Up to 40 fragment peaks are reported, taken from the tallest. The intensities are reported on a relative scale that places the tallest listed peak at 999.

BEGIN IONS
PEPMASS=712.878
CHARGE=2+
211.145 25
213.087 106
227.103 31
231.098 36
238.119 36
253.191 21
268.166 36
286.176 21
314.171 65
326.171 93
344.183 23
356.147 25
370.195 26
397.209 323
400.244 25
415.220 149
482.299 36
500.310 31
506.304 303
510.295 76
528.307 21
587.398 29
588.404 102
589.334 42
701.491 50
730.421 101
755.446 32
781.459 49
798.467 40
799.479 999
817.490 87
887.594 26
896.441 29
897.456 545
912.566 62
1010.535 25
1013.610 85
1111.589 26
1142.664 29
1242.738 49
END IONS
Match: ALETIPIT[Phospho]PVER[Label:13C(6)]
Certainty: very strong
Modified residues: phosphorylation on T8 and a heavy SILAC label on R12
Theoretical neutral mass: 1423.7419 Da
Share of listed intensity explained: 78%
Backbone bonds with an ion: 4 of 11
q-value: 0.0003
Organism: Homo sapiens
Peak labels: 211.145: internal IP, 213.087: internal ET-H2O, 231.098: internal ET, 286.176: a3, 314.171: b3, 326.171: internal PVE, 344.183: internal LET, 397.209: b4-H2O, 400.244: y7-H3PO4++, 415.220: b4, 500.310: a5, 506.304: y4, 510.295: b5-H2O, 528.307: b5, 799.479: y7-H3PO4, 897.456: y7, 912.566: y8-H3PO4, 1010.535: y8, 1013.610: y9-H3PO4, 1111.589: y9, 1142.664: y10-H3PO4

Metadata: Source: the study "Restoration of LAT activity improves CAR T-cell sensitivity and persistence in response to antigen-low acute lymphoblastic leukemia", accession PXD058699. Material from Homo sapiens was analysed. Digestion was done with trypsin. The experiment used Q Exactive HF-X as its mass spectrometer. Peaks come from MaxQuant's processed lists, in which most multiply charged fragments are given as 1+.